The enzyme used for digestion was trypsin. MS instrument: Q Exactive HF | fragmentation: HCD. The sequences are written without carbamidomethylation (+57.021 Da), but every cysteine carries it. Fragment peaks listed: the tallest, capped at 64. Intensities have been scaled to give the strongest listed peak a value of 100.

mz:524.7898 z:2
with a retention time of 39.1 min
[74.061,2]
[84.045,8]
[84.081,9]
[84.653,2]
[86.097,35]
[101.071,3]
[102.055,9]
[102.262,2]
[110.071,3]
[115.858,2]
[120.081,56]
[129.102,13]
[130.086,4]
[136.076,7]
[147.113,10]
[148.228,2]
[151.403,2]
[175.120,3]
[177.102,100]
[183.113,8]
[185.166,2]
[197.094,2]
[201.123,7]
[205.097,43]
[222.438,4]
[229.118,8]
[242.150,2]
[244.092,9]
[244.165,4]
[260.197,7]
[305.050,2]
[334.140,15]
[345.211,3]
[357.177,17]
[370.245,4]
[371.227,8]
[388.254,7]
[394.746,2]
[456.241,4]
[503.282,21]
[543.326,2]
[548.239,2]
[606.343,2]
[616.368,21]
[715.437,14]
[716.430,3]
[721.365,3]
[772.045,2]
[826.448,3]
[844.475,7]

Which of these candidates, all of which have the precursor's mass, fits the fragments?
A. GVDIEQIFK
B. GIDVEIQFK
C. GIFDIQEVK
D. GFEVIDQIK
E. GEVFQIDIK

GFEVIDQIK, option D.

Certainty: 0.99
Interpreted peaks: {"imm E-H2O": 84.045, "imm K-NH3": 84.081, "imm L/I": 86.097, "imm Q": 101.071, "imm E": 102.055, "imm F": 120.081, "y1-H2O": 129.102, "y1-NH3": 130.086, "y1": 147.113, "a2": 177.102, "int. EV-CO": 201.123, "b2": 205.097, "int. EV": 229.118, "int. QI": 242.150, "int. DQ": 244.092, "y2": 260.197, "b3": 334.140, "int. IDQ": 357.177, "y3-H2O": 370.245, "y3-NH3": 371.227, "y3": 388.254, "y4": 503.282, "y5": 616.368, "y6": 715.437, "y7": 844.475}